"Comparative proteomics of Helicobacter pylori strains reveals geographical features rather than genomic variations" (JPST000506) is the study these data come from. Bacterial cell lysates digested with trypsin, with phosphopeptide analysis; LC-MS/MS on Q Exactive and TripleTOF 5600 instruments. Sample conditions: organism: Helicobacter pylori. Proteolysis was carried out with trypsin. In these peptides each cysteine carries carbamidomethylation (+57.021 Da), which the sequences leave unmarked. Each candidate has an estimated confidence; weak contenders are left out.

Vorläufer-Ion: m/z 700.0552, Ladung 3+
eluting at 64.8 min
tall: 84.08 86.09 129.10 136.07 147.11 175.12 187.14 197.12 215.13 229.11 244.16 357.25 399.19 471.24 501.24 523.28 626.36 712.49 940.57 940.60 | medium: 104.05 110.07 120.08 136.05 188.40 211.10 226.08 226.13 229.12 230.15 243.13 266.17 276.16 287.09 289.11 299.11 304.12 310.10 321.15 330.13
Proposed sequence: TLDGNQSVETIEVEIILPK (uncertain)
Annotation:
m/z 244.16: y2
m/z 357.25: y3
m/z 940.57: y8
m/z 501.24: b5
m/z 129.10: y1-H2O
m/z 84.08: imm K-NH3